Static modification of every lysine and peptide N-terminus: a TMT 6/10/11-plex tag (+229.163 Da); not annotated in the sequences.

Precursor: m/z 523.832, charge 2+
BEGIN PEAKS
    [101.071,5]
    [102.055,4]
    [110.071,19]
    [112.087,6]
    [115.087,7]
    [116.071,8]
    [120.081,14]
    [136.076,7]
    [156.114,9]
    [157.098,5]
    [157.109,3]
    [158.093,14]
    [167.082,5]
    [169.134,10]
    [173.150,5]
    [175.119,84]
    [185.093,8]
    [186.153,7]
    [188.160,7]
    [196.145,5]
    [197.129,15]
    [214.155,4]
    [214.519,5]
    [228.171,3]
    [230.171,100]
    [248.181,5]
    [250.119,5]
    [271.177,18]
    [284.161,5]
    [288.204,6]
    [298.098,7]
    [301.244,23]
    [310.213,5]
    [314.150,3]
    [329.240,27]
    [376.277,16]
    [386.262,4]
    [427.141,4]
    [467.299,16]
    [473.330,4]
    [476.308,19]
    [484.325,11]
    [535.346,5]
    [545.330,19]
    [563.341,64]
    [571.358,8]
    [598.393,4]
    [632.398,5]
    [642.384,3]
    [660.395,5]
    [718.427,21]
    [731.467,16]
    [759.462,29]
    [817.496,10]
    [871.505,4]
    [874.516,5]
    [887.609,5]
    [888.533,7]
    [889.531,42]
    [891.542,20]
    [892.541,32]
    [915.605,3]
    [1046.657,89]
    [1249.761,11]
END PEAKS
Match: VFSPVIR
Estimated confidence: 0.98
PTMs: only the fixed ones
Molecular formula: C47[13C]4H84N11[15N]O11
Share of listed intensity explained: 70%
Bond coverage: 6 of 6
Protein: Protein capicua homolog (CIC, Q96RK0)
Residues: 1403-1409
Organism: Homo sapiens
Measured neutral mass: 1045.649 Da
Fragment annotation: 230.171 intact tag, 1046.657 p+, 175.119 y1+, 563.341 b3+, 759.462 b5+, 329.240 b1+, 301.244 a1+, 718.427 y6+, 545.330 b3-H2O+, 476.308 b2+, 271.177 y2-NH3+, 731.467 a5+, 467.299 y4-NH3+, 197.129 internal PV, 158.093 y1-NH3+, 120.081 immonium F, 484.325 y4+, 169.134 internal PV-CO, 571.358 y5+, 185.093 internal SP, 112.087 immonium R-NH3, 288.204 y2+, 660.395 b4+, 284.161 internal SPV, 167.082 internal SP-H2O, 310.213 internal PVI, 535.346 a3+, 157.098 internal SP-CO, 632.398 a4+, 157.109 y1-H2O+, 642.384 b4-H2O+

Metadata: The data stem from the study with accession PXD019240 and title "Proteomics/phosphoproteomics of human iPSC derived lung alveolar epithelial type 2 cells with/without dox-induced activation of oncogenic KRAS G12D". Organism(s): Homo sapiens. Experimental condition: strain: iPSC line with NKX2-1 GFP and SFTPC tdTomato reporters; material: iPSC-derived alveolar epithelial type 2 cells; genotype: doxycycline-inducible KRAS G12D in AAVS1; extract: whole proteome; tmt mix: doxycycline vs vehicle. The digestion used trypsin. Instrument of acquisition: Q Exactive HF-X. Fragment peaks have been charge-reduced to 1+ wherever their charge could be determined.